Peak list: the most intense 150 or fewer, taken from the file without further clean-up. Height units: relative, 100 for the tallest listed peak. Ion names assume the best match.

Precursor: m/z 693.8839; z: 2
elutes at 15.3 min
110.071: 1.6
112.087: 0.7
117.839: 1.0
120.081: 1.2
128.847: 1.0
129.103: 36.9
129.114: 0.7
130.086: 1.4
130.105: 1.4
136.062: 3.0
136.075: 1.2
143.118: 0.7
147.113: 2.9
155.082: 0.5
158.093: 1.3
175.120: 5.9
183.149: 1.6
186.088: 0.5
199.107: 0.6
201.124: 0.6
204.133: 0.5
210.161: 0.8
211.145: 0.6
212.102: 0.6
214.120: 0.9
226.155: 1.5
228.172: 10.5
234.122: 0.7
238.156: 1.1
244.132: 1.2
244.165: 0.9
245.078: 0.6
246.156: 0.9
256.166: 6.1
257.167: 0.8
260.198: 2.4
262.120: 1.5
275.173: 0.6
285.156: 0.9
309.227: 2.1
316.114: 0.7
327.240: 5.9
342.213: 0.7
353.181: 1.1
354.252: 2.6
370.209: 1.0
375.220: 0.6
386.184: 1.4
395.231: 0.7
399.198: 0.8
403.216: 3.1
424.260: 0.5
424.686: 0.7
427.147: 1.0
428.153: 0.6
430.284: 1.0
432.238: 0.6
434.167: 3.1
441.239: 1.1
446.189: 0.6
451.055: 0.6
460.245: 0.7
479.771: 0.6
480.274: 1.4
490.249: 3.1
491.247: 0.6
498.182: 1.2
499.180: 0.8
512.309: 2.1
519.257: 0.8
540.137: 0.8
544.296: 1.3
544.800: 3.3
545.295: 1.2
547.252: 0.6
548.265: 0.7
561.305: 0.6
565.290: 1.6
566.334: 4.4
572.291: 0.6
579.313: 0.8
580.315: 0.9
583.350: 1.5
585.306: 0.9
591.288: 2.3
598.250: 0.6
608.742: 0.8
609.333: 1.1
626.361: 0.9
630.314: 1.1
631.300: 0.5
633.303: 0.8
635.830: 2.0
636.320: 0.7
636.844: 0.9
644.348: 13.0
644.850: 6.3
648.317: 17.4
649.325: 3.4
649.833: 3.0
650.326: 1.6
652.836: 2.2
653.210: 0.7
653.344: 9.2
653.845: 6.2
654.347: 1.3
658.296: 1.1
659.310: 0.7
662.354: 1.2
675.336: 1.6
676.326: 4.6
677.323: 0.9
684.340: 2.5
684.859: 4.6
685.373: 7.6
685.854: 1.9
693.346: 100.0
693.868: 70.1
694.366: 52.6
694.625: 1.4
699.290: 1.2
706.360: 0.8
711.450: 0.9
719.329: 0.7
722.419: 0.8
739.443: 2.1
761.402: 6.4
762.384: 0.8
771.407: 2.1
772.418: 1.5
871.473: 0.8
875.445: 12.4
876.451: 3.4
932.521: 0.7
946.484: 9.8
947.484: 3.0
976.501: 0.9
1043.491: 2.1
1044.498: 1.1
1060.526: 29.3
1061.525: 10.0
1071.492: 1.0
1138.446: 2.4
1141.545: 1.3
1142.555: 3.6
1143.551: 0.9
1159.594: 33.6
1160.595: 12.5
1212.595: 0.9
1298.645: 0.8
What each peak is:
- y11+, 1159.594
- y10+, 1060.526
- y6+, 648.317
- y12++, 644.348
- y11+ iso1, 1160.595
- y8+, 875.445
- b2+, 228.172
- y10+ iso1, 1061.525
- y9+, 946.484
- prec-NH3++, 685.373
- y7+, 761.402
- y12++ iso1, 644.850
- b3+, 327.240
- y1+, 175.120
- y6+ iso1, 649.325
- y8+ iso1, 876.451
- y3+, 403.216
- y4+, 490.249
- y9+ iso1, 947.484
- y10-NH3+, 1043.491
- b3-H2O+, 309.227
- b7+, 739.443
- y12-NH3++, 635.830
- y6+ iso2, 650.326
- y3-NH3+, 386.184
- y1-NH3+, 158.093
- b6-NH3+, 609.333
- y10-NH3+ iso1, 1044.498
- VNA internal, 285.156
- VN internal, 214.120
- a7+, 711.450
- b6+, 626.361
- b7-NH3+, 722.419
- VNAN internal, 399.198
- b2-H2O+, 210.161
- imm. R, 129.114
- imm. R-NH3, 112.087
- KVN internal, 342.213
- b2-NH3+, 211.145
- b4-NH3+, 424.260
- NA internal, 186.088
Proposed sequence: VKVNANIGTSPMR (0.99)
Modified residues: none; Mass error: +6.0 ppm; Cleavages seen: 10 of 12; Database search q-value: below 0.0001; From protein: Phosphomethylpyrimidine synthase (thiC, Q72C73); Residues: 63-75; Species: Nitratidesulfovibrio vulgaris; Precursor neutral mass: 1385.753 Da; Order taken from the database: G8-T9, P11-M12

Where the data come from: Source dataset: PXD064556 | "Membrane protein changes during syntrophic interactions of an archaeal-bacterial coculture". Organisms in this study: Nitratidesulfovibrio vulgaris str. Hildenborough and Methanococcus maripaludis S2. Experimental condition: material: whole cells; medium: CCMA medium, anaerobic, 37 °C; time: stationary phase. Digestion: trypsin. Spectra from Orbitrap Exploris 480, fragmentation method HCD.